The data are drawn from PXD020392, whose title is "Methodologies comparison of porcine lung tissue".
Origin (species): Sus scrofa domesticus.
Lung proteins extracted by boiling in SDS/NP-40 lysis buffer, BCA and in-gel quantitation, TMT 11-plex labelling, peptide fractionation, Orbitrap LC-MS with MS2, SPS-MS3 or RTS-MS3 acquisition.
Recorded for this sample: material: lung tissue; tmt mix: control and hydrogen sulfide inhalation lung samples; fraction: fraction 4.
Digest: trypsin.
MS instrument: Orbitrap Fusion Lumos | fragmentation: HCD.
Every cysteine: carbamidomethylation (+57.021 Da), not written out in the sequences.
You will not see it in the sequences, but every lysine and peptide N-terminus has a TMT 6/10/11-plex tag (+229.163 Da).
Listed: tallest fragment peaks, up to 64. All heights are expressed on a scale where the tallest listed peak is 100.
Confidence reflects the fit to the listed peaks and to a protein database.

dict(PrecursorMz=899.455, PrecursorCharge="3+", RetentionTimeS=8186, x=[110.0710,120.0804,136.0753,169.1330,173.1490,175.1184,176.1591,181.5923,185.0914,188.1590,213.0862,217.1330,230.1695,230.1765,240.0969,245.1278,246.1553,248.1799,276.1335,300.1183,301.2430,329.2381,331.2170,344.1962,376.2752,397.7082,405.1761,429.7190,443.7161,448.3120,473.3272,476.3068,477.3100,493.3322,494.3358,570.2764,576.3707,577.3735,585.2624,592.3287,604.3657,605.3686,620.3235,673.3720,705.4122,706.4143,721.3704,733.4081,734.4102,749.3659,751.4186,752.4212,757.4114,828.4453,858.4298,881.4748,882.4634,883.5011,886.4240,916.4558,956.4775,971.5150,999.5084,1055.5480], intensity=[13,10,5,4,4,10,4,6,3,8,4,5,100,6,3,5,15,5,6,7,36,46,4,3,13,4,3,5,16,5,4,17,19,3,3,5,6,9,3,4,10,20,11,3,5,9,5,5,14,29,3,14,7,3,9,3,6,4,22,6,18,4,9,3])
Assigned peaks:
mz,ion
175.1184,y1 +R
246.1553,y2 +A
956.4775,y10
1055.5480,y11 +V
620.3235,b3 +FNE
749.3659,b4 +E
886.4240,b5 +H
443.7161,b5 2+
999.5084,b6 +I
585.2624,y6-NH3
592.3287,a3
721.3704,a4
858.4298,a5
971.5150,a6
300.1183,internal PDS
344.1962,internal PFV
110.0710,immonium H
120.0804,immonium F
230.1695,intact tag
Putative IDs:
- FNEEHIPDSPFVVPVASPSGDAR	90%
Modifications: only the fixed ones
Formula: C118[13C]4H183N30[15N]O38
Intensity explained: 44%
Bonds covered: 8 of 22
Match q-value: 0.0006
Protein: Filamin A, alpha (FLNA, A0A0B8RSX6)
Residues: 2303-2325
Organism: Sus scrofa
Residues whose order the peaks leave open: F1-E3, P7-V12, P14-D21